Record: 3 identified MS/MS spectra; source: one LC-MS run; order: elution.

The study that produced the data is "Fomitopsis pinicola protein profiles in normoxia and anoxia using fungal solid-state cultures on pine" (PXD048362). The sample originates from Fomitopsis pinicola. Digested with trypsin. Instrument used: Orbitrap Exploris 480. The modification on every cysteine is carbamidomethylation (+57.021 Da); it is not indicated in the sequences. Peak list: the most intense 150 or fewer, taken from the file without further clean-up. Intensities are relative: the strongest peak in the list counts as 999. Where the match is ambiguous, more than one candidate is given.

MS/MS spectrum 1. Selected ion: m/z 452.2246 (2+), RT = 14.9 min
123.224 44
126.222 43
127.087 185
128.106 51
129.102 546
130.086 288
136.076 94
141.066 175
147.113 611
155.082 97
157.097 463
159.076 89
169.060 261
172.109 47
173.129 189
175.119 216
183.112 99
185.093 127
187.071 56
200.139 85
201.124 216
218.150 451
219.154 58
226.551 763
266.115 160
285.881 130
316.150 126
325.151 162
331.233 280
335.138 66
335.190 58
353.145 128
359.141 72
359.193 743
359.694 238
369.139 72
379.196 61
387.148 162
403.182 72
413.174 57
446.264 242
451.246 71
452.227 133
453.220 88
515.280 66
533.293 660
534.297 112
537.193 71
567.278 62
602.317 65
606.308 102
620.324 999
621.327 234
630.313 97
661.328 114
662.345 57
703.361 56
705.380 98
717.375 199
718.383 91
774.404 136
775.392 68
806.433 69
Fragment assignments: 147.113 (y1 +K), 218.150 (y2 +A), 331.233 (y3 +L), 446.264 (y4 +D), 533.293 (y5 +S), 620.324 (y6 +S), 717.375 (y7 +P), 359.193 (y7^2), 774.404 (y8 +G), 187.071 (b2 +EG), 129.102 (y1-H2O), 130.086 (y1-NH3), 200.139 (y2-H2O), 201.124 (y2-NH3), 515.280 (y5-H2O), 602.317 (y6-H2O), 169.060 (b2-H2O), 266.115 (b3-H2O), 353.145 (b4-H2O), 159.076 (a2), 452.227 (prec^2), 127.087 (GP-CO internal), 155.082 (GP internal), 157.097 (PS-CO internal), 185.093 (PS internal), 316.150 (SDL internal), 403.182 (SSDL internal), 219.154 (y2 M+1), 359.694 (y7^2 M+1), 534.297 (y5 M+1), 621.327 (y6 M+1), 718.383 (y7 M+1)
Likeliest peptide: EGPSSDLAK - confident

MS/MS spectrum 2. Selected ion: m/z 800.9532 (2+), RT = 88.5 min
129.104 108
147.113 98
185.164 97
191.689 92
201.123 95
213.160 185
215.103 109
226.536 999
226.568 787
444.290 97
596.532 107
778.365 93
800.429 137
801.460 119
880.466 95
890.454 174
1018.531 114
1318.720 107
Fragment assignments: 147.113 (y1 +K), 444.290 (y4 +PSL), 890.454 (y8), 1018.531 (y9 +Q), 213.160 (b2 +LV), 129.104 (y1-H2O), 185.164 (a2)
Likeliest peptide: LVASLVQLMDSPSLK - probable

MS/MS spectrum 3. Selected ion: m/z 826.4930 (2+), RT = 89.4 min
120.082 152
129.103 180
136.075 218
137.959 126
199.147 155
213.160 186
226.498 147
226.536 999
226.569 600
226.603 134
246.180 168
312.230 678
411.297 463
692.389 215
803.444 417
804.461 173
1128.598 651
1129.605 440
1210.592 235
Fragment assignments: 246.180 (y2 +VK), 803.444 (y8), 1128.598 (y11 +PEV), 199.147 (b2 +VV), 312.230 (b3 +I), 411.297 (b4 +V), 129.103 (y1-H2O), 213.160 (VI internal), 120.082 (F immonium), 1129.605 (y11 M+1)
Likeliest peptide: VVIVIPEVPGFAGQVK - probable